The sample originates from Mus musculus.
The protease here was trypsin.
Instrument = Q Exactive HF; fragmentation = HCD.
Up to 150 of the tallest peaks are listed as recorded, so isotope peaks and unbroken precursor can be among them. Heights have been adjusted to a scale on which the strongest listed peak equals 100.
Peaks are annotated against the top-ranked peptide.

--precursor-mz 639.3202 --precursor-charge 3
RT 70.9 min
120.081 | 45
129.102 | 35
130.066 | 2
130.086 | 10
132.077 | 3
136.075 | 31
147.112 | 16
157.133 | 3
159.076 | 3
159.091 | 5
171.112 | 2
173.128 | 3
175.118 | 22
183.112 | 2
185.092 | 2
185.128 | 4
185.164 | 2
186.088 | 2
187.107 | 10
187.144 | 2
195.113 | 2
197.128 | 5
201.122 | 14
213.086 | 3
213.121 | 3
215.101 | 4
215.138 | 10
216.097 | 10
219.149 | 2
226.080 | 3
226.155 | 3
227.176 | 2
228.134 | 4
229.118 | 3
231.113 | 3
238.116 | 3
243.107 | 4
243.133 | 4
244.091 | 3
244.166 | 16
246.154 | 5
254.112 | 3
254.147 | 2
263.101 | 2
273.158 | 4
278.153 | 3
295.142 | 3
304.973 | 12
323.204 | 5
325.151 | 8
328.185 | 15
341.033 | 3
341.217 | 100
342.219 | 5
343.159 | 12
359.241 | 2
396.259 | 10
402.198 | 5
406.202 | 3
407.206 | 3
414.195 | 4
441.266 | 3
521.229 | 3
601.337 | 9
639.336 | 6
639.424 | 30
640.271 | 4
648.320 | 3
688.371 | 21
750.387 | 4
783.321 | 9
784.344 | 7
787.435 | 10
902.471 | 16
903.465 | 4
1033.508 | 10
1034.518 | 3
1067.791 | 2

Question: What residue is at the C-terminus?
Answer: It is arginine (R).

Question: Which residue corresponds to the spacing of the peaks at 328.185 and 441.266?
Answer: Peak-to-peak difference 113.081; matches leucine or isoleucine (L/I), residue mass 113.084.

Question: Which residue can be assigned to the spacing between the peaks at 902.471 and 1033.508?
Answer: They sit 131.037 apart, and that matches methionine (M) (residue mass 131.040).

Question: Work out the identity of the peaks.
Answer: 175.12 [y1]; 688.37 [y6]; 902.47 [y8]; 328.19 [b3]; 1033.51 [y9]; 787.44 [y7]; 187.11 [a2]; 601.34 [y5]; 246.15 [y2]; 215.10 [b2]; 1034.52 [y9 M+1]; 441.27 [b4]; 359.24 [y3]

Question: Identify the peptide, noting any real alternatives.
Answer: VDILENQAMDVSNQLAR - firm

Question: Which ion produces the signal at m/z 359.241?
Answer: The ion at m/z 359.241 is y3, corresponding to the last 3 residues (LAR), charge 1+.